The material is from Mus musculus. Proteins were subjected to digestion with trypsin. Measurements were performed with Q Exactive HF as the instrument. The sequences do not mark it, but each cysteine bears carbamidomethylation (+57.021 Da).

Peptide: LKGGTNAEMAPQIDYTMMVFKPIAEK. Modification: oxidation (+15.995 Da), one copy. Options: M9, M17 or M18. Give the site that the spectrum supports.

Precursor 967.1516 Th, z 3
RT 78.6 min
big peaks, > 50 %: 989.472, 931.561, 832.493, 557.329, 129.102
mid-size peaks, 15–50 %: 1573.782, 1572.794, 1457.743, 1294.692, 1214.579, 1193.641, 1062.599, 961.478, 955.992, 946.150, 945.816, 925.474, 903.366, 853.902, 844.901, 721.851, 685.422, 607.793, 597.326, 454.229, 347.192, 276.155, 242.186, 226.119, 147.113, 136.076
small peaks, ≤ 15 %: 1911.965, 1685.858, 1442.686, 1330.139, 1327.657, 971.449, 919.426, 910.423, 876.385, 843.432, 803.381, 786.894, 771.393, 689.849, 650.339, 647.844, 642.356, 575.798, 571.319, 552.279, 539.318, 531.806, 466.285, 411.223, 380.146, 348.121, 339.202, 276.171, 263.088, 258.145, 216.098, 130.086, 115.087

Agreement with b10 at 989.472, y10 at 1193.641 and y11 at 1294.692 is found for M9 but not for M17. Ion evidence (b10 at 989.472, y9 at 1062.599 and y10 at 1193.641) fits M9, not M18. The peptide is LKGGTNAEM(ox)APQIDYTMMVFKPIAEK; the site is M9.

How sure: very strong, 99%
Labelled peaks: 147.113 is y1, 276.155 is y2, 347.192 is y3, 557.329 is y5, 685.422 is y6, 832.493 is y7, 931.561 is y8, 466.285 is y8(2+), 1062.599 is y9, 531.806 is y9(2+), 1193.641 is y10, 597.326 is y10(2+), 1294.692 is y11, 647.844 is y11(2+), 1457.743 is y12, 1572.794 is y13, 786.894 is y13(2+), 1685.858 is y14, 843.432 is y14(2+), 955.992 is y16(2+), 242.186 is b2, 571.319 is b6, 642.356 is b7, 771.393 is b8, 989.472 is b10, 1214.579 is b12, 607.793 is b12(2+), 1327.657 is b13, 1442.686 is b14, 721.851 is b14(2+), 803.381 is b15(2+), 853.902 is b16(2+), 919.426 is b17(2+), 129.102 is y1-H2O, 130.086 is y1-NH3, 258.145 is y2-H2O, 539.318 is y5-H2O, 339.202 is b4-NH3, 925.474 is b10-CH4SO, 844.901 is b16-H2O(2+), 910.423 is b17-H2O(2+), 945.816 is precursor-CH4SO(3+), 961.478 is precursor-NH3(3+), 216.098 is internal TN, 226.119 is internal PQ, 263.088 is internal MM, 276.171 is internal FK, 348.121 is internal AEM(ox), 380.146 is internal DYT, 411.223 is internal PIAE, 454.229 is internal PQID, 136.076 is imm Y, 946.150 is precursor-CH4SO(3+) M+1